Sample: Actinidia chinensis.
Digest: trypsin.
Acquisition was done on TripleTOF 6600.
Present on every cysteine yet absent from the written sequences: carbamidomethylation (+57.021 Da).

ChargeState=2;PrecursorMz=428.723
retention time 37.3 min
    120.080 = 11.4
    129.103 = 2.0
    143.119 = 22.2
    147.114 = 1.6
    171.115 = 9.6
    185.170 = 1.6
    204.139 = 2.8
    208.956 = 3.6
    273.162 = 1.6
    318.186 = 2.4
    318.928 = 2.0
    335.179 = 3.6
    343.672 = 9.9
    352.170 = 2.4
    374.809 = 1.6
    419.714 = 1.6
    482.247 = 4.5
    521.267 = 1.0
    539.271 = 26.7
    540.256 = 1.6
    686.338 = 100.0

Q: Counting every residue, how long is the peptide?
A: Residue count: 8.

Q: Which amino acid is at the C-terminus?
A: K = lysine.

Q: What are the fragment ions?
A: 686.338 [y6+] | 539.271 [y5+] | 143.119 [a2+] | 120.080 [imm. F] | 343.672 [y6++] | 171.115 [b2+] | 482.247 [y4+] | 335.179 [y3+] | 204.139 [y2+] | 318.186 [b3+] | 352.170 [int. FGF] | 129.103 [y1-H2O+] | 147.114 [y1+] | 419.714 [prec-H2O++]

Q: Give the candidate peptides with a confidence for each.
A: GLFGFMGK
Match probability: 99%
Could also be: none

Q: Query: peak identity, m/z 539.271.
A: That's y5+ at m/z 539.271, in other words the last 5 residues (GFMGK), charge 1+.